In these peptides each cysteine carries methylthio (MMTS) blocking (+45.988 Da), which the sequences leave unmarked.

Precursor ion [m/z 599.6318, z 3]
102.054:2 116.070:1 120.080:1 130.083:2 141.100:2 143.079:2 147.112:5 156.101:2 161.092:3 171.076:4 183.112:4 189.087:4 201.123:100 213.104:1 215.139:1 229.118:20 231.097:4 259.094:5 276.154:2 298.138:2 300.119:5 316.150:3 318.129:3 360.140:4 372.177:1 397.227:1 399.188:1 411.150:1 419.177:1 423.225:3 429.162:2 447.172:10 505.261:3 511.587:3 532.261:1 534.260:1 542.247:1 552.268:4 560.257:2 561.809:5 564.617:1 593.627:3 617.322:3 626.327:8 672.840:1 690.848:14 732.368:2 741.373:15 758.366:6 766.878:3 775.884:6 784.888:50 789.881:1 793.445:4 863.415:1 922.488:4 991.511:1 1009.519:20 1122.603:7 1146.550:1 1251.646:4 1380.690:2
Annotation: 147.11 y1 +K, 276.15 y2 +E, 423.23 y3 +F, 552.27 y4 +E, 793.45 y6 +LK, 397.23 y6^2, 922.49 y7 +E, 1009.52 y8 +S, 505.26 y8^2, 1122.60 y9 +I, 561.81 y9^2, 1251.65 y10 +E, 626.33 y10^2, 1380.69 y11 +E, 690.85 y11^2, 741.37 y12^2 +T, 784.89 y13^2 +S, 229.12 b2 +DL, 316.15 b3 +S, 534.26 y4-H2O, 991.51 y8-H2O, 617.32 y10-H2O^2, 732.37 y12-H2O^2, 775.88 y13-H2O^2, 298.14 b3-H2O, 399.19 b4-H2O, 201.12 a2, 593.63 p-H2O^3, 161.09 int(ST-CO), 171.08 int(ST-H2O), 189.09 int(ST), 231.10 int(TE), 259.09 int(EE), 300.12 int(STE-H2O), 318.13 int(STE), 360.14 int(TEE), 372.18 int(EEI), 447.17 int(STEE), 102.05 E immonium, 120.08 F immonium
Ranked matches:
- DLSTEEISELKEFEK (prob. 0.99)
Mods: none | Calculated mass: 1795.8727 Da | Share of listed intensity explained: 89% | Bonds covered: 12 of 14 | Protein: Aspartyl protease inhibitor (HPBE_LOCUS8003, A0A183FL91) | Residues the ladder does not order: D1-L2, L10-K11

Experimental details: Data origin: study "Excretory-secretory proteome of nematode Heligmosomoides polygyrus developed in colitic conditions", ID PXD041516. Sample species: Heligmosomoides polygyrus bakeri. Sample conditions: material: excretory-secretory products; time: L4 stage (6 days post infection). Proteins were subjected to digestion with trypsin. Spectrometer: LTQ Orbitrap Elite.